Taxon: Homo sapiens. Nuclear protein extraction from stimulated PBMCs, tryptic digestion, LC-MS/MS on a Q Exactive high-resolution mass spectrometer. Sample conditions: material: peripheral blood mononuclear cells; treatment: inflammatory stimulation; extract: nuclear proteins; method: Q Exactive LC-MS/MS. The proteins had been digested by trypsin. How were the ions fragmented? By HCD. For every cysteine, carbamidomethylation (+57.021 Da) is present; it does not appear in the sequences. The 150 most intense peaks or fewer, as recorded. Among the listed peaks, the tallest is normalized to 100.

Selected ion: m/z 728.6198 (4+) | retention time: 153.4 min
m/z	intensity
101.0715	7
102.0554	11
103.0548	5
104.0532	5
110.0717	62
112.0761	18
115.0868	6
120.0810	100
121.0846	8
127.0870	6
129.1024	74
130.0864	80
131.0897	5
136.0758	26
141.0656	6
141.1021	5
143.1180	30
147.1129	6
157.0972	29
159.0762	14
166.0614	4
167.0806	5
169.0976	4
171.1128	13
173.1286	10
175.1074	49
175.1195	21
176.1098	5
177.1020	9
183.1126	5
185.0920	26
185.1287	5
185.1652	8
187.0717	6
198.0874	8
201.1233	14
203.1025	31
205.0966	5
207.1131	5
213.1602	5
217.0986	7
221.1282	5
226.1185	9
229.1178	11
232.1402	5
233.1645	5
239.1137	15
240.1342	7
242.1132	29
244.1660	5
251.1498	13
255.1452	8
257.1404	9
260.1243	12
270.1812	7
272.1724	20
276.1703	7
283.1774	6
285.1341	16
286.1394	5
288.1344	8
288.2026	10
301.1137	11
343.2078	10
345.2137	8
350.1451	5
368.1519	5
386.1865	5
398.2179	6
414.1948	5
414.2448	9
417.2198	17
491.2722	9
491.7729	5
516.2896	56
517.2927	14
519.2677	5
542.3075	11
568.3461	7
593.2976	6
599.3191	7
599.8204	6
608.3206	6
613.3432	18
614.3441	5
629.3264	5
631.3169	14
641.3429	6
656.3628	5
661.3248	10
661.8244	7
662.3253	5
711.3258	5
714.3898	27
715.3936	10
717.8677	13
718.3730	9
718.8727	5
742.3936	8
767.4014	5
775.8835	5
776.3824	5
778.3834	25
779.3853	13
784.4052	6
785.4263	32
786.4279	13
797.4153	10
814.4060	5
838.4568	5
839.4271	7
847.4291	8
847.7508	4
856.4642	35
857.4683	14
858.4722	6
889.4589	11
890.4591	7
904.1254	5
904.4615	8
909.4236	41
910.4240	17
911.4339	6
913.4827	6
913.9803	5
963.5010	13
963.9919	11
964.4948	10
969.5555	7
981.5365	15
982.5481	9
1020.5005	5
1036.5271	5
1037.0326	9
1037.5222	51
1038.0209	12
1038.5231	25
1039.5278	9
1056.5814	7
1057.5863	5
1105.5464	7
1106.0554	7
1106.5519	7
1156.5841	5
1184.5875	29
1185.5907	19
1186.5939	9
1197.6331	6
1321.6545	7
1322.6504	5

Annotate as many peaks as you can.
175.1195: y1 | 417.2198: y4 | 516.2896: y5 | 631.3169: y6 | 778.3834: y7 | 909.4236: y8 | 1037.5222: y9 | 519.2677: y9++ | 1184.5875: y10 | 1321.6545: y11 | 661.3248: y11++ | 717.8677: y12++ | 1037.0326: y17++ | 1105.5464: y18++ | 203.1025: b2 | 260.1243: b3 | 839.4271: b8 | 1020.5005: y9-NH3 | 185.0920: b2-H2O | 242.1132: b3-H2O | 175.1074: a2 | 129.1024: int. VG-CO | 141.0656: int. TG-H2O | 143.1180: int. GI-CO | 157.0972: int. VG | 159.0762: int. TG | 171.1128: int. GI | 185.1652: int. IV-CO | 201.1233: int. VE-CO | 213.1602: int. IV | 229.1178: int. VE | 239.1137: int. TH | 251.1498: int. LH | 257.1404: int. HF-CO | 270.1812: int. GIV | 276.1703: int. FK | 285.1341: int. HF | 398.2179: int. LHF | 101.0715: Q immonium | 102.0554: E immonium | 104.0532: M immonium | 110.0717: H immonium | 120.0810: F immonium | 121.0846: F immonium M+1 | 176.1098: a2 M+1 | 286.1394: int. HF M+1 | 517.2927: y5 M+1 | 661.8244: y11++ M+1 | 662.3253: y11++ M+2 | 718.3730: y12++ M+1 | 718.8727: y12++ M+2 | 779.3853: y7 M+1 | 910.4240: y8 M+1 | 911.4339: y8 M+2 | 1038.5231: y9 M+1 | 1039.5278: y9 M+2 | 1106.0554: y18++ M+1 | 1106.5519: y18++ M+2 | 1185.5907: y10 M+1 | 1186.5939: y10 M+2 | 1322.6504: y11 M+1

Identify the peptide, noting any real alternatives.
1. TTGIVETHFTFKDLHFKMFDVGGQR (almost certain)

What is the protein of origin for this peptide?
Guanine nucleotide-binding protein G(i) subunit alpha-1 (GNAI1, P63096), residues 181 to 205 (other genes whose proteins hold it: 1).

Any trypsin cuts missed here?
The peptide has 2, after K12 and K17.

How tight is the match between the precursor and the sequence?
The m/z calculates to 728.6194, so the error is +0.5 ppm.